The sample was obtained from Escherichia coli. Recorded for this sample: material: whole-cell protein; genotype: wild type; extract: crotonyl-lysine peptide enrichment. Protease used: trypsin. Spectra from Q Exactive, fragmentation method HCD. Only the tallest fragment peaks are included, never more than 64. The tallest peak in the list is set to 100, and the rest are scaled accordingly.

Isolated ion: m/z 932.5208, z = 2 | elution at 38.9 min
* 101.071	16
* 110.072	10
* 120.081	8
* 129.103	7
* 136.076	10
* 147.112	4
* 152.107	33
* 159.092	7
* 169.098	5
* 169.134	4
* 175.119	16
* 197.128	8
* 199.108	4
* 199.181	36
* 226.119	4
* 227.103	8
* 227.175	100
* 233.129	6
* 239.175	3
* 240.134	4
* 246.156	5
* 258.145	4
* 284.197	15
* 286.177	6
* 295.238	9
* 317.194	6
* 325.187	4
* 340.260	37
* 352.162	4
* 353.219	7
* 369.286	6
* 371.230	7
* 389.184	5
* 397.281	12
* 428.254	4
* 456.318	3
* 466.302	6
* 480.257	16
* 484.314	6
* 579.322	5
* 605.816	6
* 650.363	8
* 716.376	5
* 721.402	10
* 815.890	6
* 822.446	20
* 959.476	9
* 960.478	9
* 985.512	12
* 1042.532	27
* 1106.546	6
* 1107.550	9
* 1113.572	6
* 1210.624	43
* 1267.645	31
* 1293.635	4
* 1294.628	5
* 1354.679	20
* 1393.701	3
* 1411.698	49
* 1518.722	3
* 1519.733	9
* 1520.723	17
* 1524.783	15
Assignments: 136.076 immonium Y | 169.098 int PA | 175.119 y1 | 199.181 a2 | 226.119 int GPA | 227.175 b2 | 240.134 int LGS-H2O | 246.156 y2 | 258.145 int LGS | 284.197 int ILG | 317.194 y3 | 340.260 b3 | 371.230 int ILGS | 389.184 int PAGY | 397.281 int LILG | 480.257 y4 | 579.322 y5 | 605.816 y12++ | 650.363 y6 | 721.402 y7 | 822.446 y8 | 985.512 y9 | 1042.532 y10 | 1113.572 y11 | 1210.624 y12 | 1267.645 y13 | 1354.679 y14 | 1411.698 y15 | 1524.783 y16
Best candidate: LLILGSGPAGYTAAVYAAR
Confidence: 99%
Mods: none; Chemical formula: C86H138N22O24; Bonds covered: 17 of 18; Protein match: Thioredoxin reductase (trxB, P0A9P5); Protein positions: 9-27; Taxon: Escherichia coli; Observed mass: 1863.027 Da